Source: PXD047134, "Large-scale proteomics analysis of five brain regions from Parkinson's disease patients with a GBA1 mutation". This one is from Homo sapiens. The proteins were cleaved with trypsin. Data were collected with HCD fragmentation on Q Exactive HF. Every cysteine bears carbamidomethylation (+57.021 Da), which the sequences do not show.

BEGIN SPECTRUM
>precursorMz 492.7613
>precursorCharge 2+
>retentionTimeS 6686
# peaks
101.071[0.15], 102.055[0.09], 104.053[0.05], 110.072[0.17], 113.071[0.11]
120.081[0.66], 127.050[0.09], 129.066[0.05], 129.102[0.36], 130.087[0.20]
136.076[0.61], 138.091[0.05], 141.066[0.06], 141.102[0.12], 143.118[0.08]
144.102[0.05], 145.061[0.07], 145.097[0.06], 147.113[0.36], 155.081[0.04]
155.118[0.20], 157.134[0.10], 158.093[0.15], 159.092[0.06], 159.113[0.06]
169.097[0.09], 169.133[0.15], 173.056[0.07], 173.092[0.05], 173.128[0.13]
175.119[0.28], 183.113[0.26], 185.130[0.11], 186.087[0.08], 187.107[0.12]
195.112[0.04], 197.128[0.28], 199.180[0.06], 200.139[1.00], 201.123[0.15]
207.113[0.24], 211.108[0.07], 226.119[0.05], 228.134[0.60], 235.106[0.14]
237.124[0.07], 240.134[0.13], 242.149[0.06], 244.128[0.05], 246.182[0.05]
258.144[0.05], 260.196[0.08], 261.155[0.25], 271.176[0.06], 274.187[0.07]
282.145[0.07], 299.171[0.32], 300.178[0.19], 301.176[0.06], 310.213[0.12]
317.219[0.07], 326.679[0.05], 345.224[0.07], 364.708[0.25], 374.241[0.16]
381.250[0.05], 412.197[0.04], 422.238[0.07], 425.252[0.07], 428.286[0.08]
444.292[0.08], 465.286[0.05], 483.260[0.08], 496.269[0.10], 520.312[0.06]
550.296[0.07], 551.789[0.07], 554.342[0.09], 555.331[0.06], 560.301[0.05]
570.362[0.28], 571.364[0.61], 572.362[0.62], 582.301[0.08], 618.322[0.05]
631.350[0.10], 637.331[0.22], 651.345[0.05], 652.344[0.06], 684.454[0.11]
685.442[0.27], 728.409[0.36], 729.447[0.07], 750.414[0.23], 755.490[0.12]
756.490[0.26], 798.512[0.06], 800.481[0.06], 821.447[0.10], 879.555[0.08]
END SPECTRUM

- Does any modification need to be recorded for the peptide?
  No, there is none to report.

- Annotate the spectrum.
  102.055: imm E, 120.081: imm F, 136.076: imm Y, 158.093: y1-NH3+, 175.119: y1+, 207.113: a2+, 235.106: b2+, 274.187: y2+, 550.296: y4+, 637.331: y5+, 750.414: y6+, 821.447: y7+

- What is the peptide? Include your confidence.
  YALSFEVR
Assignment confidence: 0.99